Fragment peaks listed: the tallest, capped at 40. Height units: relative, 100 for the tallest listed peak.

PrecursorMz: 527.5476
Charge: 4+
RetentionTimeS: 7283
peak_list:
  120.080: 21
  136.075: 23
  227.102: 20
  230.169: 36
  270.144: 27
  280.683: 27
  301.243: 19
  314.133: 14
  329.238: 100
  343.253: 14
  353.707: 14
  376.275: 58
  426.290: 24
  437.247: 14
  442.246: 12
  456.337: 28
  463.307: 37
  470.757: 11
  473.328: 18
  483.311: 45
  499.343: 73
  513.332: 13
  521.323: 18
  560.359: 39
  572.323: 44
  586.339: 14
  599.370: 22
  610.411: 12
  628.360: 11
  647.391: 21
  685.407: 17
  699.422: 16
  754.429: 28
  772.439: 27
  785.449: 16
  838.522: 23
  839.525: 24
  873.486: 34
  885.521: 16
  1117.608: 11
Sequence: [TMT6plex]-VNELSLYSVPESPSK[TMT6plex] - 0.99
Elemental formula: C89[13C]8H157N19[15N]2O30
Monoisotopic mass: 2106.1614 Da
Mass error: -0.1 ppm
Explained intensity: 56%
Bond coverage: 10 of 14
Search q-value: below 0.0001
Organism: Felis catus
Measured neutral mass: 2106.161 Da
Stretches of unproven order: N2-E3, Y7-V9, P10-E11
Peak labels: 136.075 (imm(Y)), 227.102 (internal-PE), 230.169 (intact tag), 280.683 (y3²⁺), 301.243 (a1), 314.133 (internal-PES), 329.238 (b1), 376.275 (y1), 437.247 (y6²⁺), 463.307 (y2), 560.359 (y3), 572.323 (b3), 647.391 (y4), 685.407 (b4), 754.429 (b5-H2O), 772.439 (b5), 873.486 (y6), 885.521 (b6), 1117.608 (b8-H2O)

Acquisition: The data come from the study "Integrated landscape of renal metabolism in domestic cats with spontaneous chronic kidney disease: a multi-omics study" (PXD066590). organism=Felis catus. Protease: trypsin. Spectra from Orbitrap Fusion Lumos.